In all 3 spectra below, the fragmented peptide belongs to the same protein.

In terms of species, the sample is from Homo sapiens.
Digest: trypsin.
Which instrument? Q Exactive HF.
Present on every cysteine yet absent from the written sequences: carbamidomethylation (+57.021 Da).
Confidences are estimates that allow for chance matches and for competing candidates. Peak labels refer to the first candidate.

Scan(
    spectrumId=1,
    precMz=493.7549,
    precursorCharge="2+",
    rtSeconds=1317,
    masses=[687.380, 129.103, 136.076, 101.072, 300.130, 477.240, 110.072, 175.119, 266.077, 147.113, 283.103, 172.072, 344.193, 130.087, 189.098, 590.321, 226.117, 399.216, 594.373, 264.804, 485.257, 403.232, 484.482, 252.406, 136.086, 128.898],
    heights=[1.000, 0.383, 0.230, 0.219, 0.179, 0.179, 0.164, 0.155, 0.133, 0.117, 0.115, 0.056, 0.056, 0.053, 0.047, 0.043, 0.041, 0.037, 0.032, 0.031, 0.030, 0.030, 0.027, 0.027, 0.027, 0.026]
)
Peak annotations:
- 175.119: y1 +R
- 477.240: y5
- 590.321: y6 +I
- 687.380: y7 +P
- 344.193: y7^2+
- 172.072: b2 +NG
- 300.130: b3 +Q
- 399.216: y8-H2O^2+
- 283.103: b3-NH3
- 226.117: internal QP
- 101.072: immonium Q
Possible identities:
  NGQPITSGGR, very strong

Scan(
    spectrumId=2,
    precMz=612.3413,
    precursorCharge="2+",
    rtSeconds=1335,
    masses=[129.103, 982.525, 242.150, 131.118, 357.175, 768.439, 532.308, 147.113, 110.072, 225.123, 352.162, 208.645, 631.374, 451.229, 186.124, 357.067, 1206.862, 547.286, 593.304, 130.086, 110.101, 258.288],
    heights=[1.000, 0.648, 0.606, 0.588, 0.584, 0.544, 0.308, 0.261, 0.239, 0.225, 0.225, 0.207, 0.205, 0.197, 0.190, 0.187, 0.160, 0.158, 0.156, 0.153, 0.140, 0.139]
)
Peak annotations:
- 147.113: y1 +K
- 532.308: y5
- 631.374: y6 +V
- 768.439: y7 +H
- 982.525: y9 +DV
- 242.150: b2 +LQ
- 357.175: b3 +D
- 593.304: b5 +VH
- 129.103: y1-H2O
- 130.086: y1-NH3
- 547.286: y10-NH3^2+
- 225.123: b2-NH3
- 186.124: internal GK
- 352.162: internal DVH
- 451.229: internal DVHV
- 110.072: immonium H
Possible identities:
  LQDVHVAEGKK, very strong

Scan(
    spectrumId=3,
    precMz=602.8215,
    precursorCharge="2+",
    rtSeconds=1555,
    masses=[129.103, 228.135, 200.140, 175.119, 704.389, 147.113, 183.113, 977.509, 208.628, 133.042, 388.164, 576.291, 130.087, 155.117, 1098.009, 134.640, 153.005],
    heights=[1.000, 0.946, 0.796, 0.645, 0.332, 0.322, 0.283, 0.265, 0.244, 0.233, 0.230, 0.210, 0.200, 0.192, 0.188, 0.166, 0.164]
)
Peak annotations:
- 147.113: y1 +K
- 576.291: y6
- 704.389: y7 +K
- 977.509: y9 +CI
- 228.135: b2 +NL
- 388.164: b3 +C
- 129.103: y1-H2O
- 130.087: y1-NH3
- 200.140: a2
- 133.042: immonium C(cam)
Possible identities:
  NLCIKEGATAK, very strong

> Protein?
Myosin light chain kinase, smooth muscle (MYLK, Q15746).